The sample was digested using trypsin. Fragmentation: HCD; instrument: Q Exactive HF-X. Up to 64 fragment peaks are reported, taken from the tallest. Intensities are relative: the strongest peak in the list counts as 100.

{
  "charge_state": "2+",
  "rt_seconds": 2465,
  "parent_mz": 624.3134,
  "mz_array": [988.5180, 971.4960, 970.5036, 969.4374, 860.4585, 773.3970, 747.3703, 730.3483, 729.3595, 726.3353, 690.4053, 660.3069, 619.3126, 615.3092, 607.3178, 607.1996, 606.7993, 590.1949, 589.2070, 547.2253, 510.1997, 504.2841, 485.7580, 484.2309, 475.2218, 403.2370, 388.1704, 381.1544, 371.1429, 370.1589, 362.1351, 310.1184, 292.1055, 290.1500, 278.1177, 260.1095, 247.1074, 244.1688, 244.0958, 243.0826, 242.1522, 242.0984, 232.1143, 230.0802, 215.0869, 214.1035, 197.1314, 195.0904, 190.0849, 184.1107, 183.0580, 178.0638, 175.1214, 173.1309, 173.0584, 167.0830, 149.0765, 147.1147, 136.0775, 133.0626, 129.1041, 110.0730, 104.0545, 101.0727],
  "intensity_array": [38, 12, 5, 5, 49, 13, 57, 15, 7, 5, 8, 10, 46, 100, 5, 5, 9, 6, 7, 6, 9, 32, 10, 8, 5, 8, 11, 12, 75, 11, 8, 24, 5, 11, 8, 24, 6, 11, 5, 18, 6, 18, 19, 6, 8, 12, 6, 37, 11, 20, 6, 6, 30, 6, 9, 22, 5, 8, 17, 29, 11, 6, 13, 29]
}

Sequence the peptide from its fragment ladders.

Precursor record: m/z 624.3134 | charge 2+ | neutral mass 1246.612 Da.

Starting from water plus a proton (19.018), the y series reads from the C-terminus:
y1 175.1214: +156.1036 = R
y2 290.1500: +115.0286 = D
y3 403.2370: +113.0870 = L/I
y4 504.2841: +101.0471 = T
y5 619.3126: +115.0285 = D
y6 747.3703: +128.0577 = Q
y7 860.4585: +113.0882 = L/I
y8 988.5180: +128.0595 = Q
MH+ - last y ion: 259.10 = a gap, perhaps C + R, or M + Q

Reading the b ions from the N-terminus, with a proton (1.007) as the start:
b2 260.1095: +259.1022 = a gap, perhaps C + R, or M + Q
b3 388.1704: +128.0609 = Q

That gives <259.1022>QLQDTLDR; these steps do not settle the rest. Mass does not tell L from I, so L stands for either.

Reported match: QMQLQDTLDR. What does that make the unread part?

259.1022: QM, 259.099 by calculation
Its calculated mass is 1246.598 Da, and the precursor gives 1246.612.

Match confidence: 99%
Ions assigned: [(101.0727, "a1+"), (104.0545, "Imm-M"), (175.1214, "y1+"), (232.1143, "a2+"), (242.0984, "b2-H2O+"), (242.1522, "QL internal"), (243.0826, "b2-NH3+"), (244.0958, "QD internal"), (260.1095, "b2+"), (290.1500, "y2+"), (370.1589, "b3-H2O+"), (371.1429, "b3-NH3+"), (388.1704, "b3+"), (403.2370, "y3+"), (484.2309, "b4-NH3+"), (485.7580, "y8-H2O++"), (504.2841, "y4+"), (615.3092, "parent-H2O++"), (619.3126, "y5+"), (726.3353, "b6-H2O+"), (729.3595, "y6-H2O+"), (730.3483, "y6-NH3+"), (747.3703, "y6+"), (860.4585, "y7+"), (970.5036, "y8-H2O+"), (971.4960, "y8-NH3+"), (988.5180, "y8+")]